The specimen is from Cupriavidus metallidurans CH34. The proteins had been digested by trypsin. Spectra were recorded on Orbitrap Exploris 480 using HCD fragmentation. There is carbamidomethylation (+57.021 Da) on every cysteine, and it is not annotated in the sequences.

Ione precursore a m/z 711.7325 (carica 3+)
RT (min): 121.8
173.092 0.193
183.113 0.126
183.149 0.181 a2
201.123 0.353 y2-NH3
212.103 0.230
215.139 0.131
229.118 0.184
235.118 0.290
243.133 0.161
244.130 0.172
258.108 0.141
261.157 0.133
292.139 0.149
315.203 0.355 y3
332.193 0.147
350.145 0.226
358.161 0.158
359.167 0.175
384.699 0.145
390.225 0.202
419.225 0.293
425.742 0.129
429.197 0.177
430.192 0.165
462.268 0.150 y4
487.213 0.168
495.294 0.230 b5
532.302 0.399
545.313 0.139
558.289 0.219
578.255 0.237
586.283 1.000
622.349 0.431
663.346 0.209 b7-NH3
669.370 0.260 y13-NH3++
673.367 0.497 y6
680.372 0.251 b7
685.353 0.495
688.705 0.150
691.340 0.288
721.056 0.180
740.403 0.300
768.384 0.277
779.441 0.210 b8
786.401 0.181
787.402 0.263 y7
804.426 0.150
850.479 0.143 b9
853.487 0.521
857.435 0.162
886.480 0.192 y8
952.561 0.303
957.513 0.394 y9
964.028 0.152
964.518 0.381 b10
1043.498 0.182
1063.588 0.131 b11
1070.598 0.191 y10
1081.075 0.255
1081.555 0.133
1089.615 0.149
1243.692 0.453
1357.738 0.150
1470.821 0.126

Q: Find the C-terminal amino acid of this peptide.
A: It is lysine (K).

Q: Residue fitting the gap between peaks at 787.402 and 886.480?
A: For a gap of 99.078, the match is valine (V), with residue mass 99.068.

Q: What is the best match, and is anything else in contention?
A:
* PIANVANVANVIAVNPNFPAK [very strong]

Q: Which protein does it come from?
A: Extra-cytoplasmic Solute Receptor protein (bug, Q1LR19), residues 119 to 139.

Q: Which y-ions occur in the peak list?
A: y3, y4, y6, y7, y8, y9 and y10.

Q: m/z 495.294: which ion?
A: You are looking at b5 at m/z 495.294, which corresponds to the first 5 residues (PIANV), charge 1+.